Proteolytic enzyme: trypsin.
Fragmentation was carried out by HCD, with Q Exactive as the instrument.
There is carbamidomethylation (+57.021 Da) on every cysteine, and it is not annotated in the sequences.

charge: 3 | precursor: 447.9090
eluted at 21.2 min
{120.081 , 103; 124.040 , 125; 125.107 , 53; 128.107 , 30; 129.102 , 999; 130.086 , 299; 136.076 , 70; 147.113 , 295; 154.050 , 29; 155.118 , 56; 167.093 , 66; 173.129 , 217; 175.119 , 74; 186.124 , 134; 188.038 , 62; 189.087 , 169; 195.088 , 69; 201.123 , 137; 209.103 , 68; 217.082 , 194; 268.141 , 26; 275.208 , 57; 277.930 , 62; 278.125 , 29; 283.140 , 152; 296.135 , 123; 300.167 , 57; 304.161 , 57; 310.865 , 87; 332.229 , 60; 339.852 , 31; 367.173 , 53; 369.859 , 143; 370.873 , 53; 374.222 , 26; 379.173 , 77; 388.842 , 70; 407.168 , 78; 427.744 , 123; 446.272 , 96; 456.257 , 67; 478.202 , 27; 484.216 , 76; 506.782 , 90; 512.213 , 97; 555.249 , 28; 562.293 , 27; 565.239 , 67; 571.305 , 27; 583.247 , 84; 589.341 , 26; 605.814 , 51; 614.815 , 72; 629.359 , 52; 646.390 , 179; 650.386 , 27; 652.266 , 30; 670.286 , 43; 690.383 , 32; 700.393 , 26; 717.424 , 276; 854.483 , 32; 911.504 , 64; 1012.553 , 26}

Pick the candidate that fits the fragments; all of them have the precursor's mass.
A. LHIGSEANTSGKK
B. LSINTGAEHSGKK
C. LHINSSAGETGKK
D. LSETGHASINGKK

D, sequence LSETGHASINGKK.

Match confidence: confident
Peak annotations: y_1-H2O (129.102); y_1-NH3 (130.086); y_1 (147.113); a_2 (173.129); b_2 (201.123); y_2 (275.208); int(TGH-H2O) (278.125); int(TGH) (296.135); int(NGK) (300.167); y_3 (332.229); int(TGHA) (367.173); y_8²⁺ (427.744); y_4 (446.272); y_9²⁺ (456.257); y_10²⁺ (506.782); y_11-H2O²⁺ (562.293); y_11²⁺ (571.305); y_12-H2O²⁺ (605.814); y_12²⁺ (614.815); y_6-NH3 (629.359); y_6 (646.390); y_7-NH3 (700.393); y_7 (717.424); y_8 (854.483); y_9 (911.504); y_10 (1012.553)